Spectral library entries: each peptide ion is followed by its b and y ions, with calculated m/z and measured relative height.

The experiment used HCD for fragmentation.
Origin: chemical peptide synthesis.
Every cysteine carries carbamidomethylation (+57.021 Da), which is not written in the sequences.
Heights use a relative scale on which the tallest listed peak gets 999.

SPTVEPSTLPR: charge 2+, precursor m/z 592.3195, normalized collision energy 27
175.119;28 (y1),
185.092;129 (b2),
272.172;73 (y2),
286.140;102 (b3),
335.698;61 (y6++),
385.208;102 (b4),
385.256;36 (y3),
400.219;13 (y7++),
486.303;24 (y4),
514.251;232 (b5),
548.803;214 (y10++),
573.336;25 (y5),
670.388;999 (y6),
698.336;10 (b7),
799.431;580 (y7),
898.499;213 (y8),
912.467;31 (b9),
999.547;212 (y9),
1009.520;9 (b10)

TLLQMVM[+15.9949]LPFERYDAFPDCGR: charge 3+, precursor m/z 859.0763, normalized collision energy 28
175.119;110 (y1),
215.139;722 (b2),
302.629;71 (y5++),
328.223;160 (b3),
392.171;406 (y3),
456.282;93 (b4),
587.322;85 (b5),
604.251;143 (y5),
628.777;77 (y10++),
766.833;97 (y12++),
815.359;999 (y13++),
822.356;247 (y7),
871.901;233 (y14++),
945.419;279 (y15++),
994.953;340 (y16++),
1060.474;656 (y17++),
1092.529;210 (b18++),
1124.503;366 (y18++),
1181.045;312 (y19++)

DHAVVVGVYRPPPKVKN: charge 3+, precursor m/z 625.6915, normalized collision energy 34
133.061;108 (y1),
212.103;8 (b4++),
253.093;999 (b2),
261.156;211 (y2),
324.130;439 (b3),
360.224;37 (y3),
423.199;175 (b4),
522.267;81 (b5),
548.799;32 (b10++),
621.336;37 (b6),
627.870;22 (y11++),
677.404;38 (y12++),
678.357;21 (b7),
682.425;21 (y6),
726.938;56 (y13++),
758.425;8 (b14++),
776.472;54 (y14++),
779.477;49 (y7),
807.959;12 (b15++),
811.991;60 (y15++),
1098.642;15 (y9),
1254.732;15 (y11)

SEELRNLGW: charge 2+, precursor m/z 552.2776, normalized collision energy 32
205.097;541 (y1),
217.082;565 (b2),
262.119;537 (y2),
346.124;147 (b3),
365.180;19 (b6++),
375.203;17 (y3),
421.722;14 (b7++),
615.310;94 (b5),
645.347;289 (y5),
729.353;315 (b6),
758.431;441 (y6),
842.437;413 (b7),
887.473;999 (y7),
899.458;865 (b8),
1016.516;32 (y8)

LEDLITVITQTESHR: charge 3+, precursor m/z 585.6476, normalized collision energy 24
175.119;17 (y1),
243.134;255 (b2),
312.178;9 (y2),
315.154;7 (y5++),
358.161;113 (b3),
379.183;7 (y6++),
399.210;17 (y3),
429.707;39 (y7++),
471.245;51 (b4),
486.249;43 (y8++),
528.253;22 (y4),
535.783;38 (y9++),
584.329;18 (b5),
586.307;224 (y10++),
629.300;45 (y5),
642.849;239 (y11++),
685.377;7 (b6),
699.391;115 (y12++),
756.904;999 (y13++),
784.445;17 (b7),
821.426;358 (y14++),
858.406;96 (y7),
971.490;87 (y8),
1070.559;33 (y9),
1171.607;37 (y10)

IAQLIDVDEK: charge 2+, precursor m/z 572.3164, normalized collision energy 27
147.113;870 (y1),
185.128;924 (b2),
276.155;281 (y2),
313.187;999 (b3),
391.182;179 (y3),
426.271;301 (b4),
480.256;558 (y8++),
490.251;260 (y4),
515.774;184 (y9++),
605.278;767 (y5),
718.362;999 (y6),
831.446;936 (y7),
959.504;487 (y8),
1030.542;538 (y9)

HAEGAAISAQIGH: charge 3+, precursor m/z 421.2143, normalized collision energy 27
156.077;177 (y1),
209.103;80 (b2),
213.098;245 (y2),
227.624;25 (y4++),
263.143;23 (y5++),
269.124;20 (b6++),
306.659;45 (y6++),
325.666;15 (b7++),
326.182;181 (y3),
363.201;17 (y7++),
369.182;41 (b8++),
395.167;38 (b4),
454.241;123 (y4),
466.204;241 (b5),
525.272;181 (b11++),
525.278;181 (y5),
537.242;999 (b6),
612.310;509 (y6),
650.326;163 (b7),
725.394;30 (y7),
737.358;24 (b8)